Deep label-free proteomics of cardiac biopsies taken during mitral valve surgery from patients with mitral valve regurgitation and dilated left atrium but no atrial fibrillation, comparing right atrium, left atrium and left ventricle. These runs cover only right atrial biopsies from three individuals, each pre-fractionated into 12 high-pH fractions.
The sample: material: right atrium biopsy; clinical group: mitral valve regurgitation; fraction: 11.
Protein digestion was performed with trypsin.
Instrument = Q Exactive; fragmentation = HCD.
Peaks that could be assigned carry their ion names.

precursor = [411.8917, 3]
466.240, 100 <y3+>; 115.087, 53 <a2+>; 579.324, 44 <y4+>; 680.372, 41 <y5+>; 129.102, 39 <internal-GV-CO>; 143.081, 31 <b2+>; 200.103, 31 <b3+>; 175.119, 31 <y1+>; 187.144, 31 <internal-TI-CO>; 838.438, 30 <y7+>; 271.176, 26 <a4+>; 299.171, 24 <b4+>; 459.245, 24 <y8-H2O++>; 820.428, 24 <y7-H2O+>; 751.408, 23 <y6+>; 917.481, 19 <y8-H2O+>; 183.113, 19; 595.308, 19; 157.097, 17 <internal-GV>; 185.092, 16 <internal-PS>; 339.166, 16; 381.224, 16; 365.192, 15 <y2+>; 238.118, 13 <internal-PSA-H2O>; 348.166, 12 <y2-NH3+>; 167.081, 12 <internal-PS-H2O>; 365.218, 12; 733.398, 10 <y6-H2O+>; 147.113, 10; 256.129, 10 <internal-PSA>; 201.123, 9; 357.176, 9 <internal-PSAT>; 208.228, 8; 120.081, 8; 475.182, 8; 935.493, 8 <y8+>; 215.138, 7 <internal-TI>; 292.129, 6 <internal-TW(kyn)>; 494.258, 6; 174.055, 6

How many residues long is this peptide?
Length: 12 residues.

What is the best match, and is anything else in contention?
AAGVPSATITW(kyn)R
How sure: fairly confident, 90%
Not ruled out: none

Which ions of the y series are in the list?
y1, y2, y3, y4, y5, y6, y7 and y8.